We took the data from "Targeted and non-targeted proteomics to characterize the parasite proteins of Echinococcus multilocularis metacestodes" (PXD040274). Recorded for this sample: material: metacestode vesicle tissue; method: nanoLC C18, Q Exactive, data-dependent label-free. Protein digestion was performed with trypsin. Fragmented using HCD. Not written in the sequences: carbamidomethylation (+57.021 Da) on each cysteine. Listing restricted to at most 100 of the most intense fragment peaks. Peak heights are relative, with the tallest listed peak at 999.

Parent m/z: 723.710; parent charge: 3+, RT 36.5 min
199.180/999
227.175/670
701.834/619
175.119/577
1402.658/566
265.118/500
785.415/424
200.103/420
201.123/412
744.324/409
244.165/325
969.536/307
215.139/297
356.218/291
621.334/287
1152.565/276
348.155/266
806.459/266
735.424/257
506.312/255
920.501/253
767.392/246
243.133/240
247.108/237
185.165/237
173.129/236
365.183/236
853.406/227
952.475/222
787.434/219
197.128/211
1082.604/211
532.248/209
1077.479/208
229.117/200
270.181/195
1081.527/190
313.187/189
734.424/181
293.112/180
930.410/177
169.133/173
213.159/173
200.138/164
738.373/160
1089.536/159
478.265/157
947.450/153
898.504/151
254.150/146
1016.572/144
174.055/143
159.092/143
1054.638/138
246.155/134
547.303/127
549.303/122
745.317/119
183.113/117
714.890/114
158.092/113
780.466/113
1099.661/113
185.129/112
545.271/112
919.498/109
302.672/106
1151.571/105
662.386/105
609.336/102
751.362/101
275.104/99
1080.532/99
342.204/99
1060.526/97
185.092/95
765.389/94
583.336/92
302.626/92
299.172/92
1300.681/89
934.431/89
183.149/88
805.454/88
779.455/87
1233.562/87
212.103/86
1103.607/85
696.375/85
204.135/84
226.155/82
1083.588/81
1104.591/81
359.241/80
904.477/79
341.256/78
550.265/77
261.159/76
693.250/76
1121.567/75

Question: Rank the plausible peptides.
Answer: LLEIAQVPSEHVDEFTSVR (confidence 99%)

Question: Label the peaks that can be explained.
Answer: 199.180 -> a2; 227.175 -> b2; 701.834 -> y12^2; 175.119 -> y1; 1402.658 -> y12; 356.218 -> b3; 853.406 -> y7; 952.475 -> y8; 313.187 -> internal IAQ; 738.373 -> y6; 1089.536 -> y9; 158.092 -> y1-17; 545.271 -> y9^2; 609.336 -> y5; 751.362 -> y13^2; 299.172 -> internal AQV; 550.265 -> internal PSEHV

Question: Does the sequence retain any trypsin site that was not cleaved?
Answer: None.

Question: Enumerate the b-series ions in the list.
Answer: b2 and b3.

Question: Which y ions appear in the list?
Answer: y1, y5, y6, y7, y8, y9, y12 and y13.